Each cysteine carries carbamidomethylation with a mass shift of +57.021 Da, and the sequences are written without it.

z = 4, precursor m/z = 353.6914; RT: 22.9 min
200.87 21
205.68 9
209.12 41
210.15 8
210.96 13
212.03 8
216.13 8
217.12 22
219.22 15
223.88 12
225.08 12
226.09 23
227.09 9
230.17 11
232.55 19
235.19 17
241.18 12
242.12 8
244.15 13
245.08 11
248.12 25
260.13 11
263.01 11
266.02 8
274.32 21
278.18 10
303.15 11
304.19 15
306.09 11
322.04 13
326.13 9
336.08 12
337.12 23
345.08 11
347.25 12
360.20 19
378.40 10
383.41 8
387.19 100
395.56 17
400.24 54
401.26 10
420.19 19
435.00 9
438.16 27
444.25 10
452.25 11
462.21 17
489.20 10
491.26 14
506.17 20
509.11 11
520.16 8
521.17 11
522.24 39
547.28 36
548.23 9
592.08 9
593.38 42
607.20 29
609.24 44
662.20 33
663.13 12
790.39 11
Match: AHQTALQDFPKR 0.99
Molecular formula: C62H98N20O18
Intensity explained: 31%
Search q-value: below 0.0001
Source protein: Putative RNase YutE (yutE, O32126)
Residues: 117-128
Residues the ladder does not order: A1-H2, K11-R12
Labelled peaks: 303.15 (y2) | 400.24 (y3) | 547.28 (y4) | 662.20 (y5) | 790.39 (y6) | 452.25 (y7^2+) | 209.12 (b2) | 337.12 (b3) | 438.16 (b4) | 509.11 (b5) | 593.38 (y10-18^2+) | 420.19 (b4-18) | 401.26 (y3 iso1) | 548.23 (y4 iso1) | 663.13 (y5 iso1)

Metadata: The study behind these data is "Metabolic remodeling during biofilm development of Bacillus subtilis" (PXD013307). Species: Bacillus subtilis subsp. subtilis NCIB 3610 = ATCC 6051 = DSM 10. Conditions of this sample: strain: NCIB 3610; material: pellicle biofilm cells; time: 28 h. Protease for the digest: trypsin. Fragmentation: HCD. Low-resolution MS/MS; allow 0.5 m/z on fragment masses.